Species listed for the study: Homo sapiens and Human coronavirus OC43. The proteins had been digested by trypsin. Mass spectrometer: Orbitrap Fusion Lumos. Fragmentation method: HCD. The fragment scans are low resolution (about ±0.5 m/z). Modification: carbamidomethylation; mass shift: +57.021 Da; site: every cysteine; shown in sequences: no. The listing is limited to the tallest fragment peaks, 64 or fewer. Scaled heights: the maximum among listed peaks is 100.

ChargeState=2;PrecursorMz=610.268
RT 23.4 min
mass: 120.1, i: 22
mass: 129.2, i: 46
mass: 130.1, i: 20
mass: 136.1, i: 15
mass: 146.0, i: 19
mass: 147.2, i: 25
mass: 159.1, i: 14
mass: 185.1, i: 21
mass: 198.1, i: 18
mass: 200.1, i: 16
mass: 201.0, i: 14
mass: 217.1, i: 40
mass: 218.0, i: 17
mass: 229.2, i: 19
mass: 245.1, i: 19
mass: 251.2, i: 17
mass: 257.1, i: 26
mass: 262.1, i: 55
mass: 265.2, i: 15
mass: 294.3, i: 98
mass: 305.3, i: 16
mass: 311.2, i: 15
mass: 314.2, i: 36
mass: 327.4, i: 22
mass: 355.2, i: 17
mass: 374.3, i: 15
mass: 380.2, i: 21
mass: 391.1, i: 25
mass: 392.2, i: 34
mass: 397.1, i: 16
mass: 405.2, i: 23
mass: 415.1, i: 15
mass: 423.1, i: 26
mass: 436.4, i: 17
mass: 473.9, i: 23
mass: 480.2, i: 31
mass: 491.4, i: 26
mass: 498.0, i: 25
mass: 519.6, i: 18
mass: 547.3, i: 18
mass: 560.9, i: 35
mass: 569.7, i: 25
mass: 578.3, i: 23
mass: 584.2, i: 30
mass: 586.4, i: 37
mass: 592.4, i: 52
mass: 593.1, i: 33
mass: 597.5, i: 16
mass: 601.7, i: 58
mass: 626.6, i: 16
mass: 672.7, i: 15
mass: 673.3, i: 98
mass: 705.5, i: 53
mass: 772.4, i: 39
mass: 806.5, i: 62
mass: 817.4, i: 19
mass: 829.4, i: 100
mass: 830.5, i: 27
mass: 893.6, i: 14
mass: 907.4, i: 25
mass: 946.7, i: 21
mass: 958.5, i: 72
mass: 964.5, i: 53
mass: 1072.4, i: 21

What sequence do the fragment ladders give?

Precursor at m/z 610.268 and 2+, hence neutral mass 1218.521 Da.

The y series goes from the C-terminus, and its starting value is water plus a proton (19.018):
y1 147.2: +128.2 = K/Q
y2 294.3: +147.1 = F
y3 423.1: +128.8 = E
y4 586.4: +163.3 = Y
y5 673.3: +86.9 = S
y6 772.4: +99.1 = V
y7 829.4: +57.0 = G
y8 958.5: +129.1 = E
y9 1072.4: +113.9 = N
Final y -> MH+: 147.1 = tentatively F, or M(+15.99)

The b series goes from the N-terminus, and its starting value is a proton (1.007):
b2 262.1: +261.1 = a gap, perhaps C(+57.02) + T, or F + N, or M(+15.99) + N
b3 391.1: +129.0 = E
b 547.3: +156.2 = a gap, perhaps R, or G + V

Reading, N- to C-terminus: <147.1>NEGVSYEF(K/Q) (unresolved stretches are given as masses).

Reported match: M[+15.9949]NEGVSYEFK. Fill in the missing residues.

M[+15.9949] accounts for the 147.1 gap (calc. 147.035).
Peptide mass: 1218.523 Da (calculated).

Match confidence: 99%
Peaks accounted for: 129.2 y1-H2O, 136.1 imm. Y, 147.2 y1, 245.1 b2-NH3, 262.1 b2, 294.3 y2, 374.3 b3-NH3, 391.1 b3, 405.2 y3-H2O, 423.1 y3, 480.2 y8^2, 547.3 b5, 586.4 y4, 601.7 precursor-H2O^2, 673.3 y5, 772.4 y6, 829.4 y7, 830.5 y7 13C, 958.5 y8, 1072.4 y9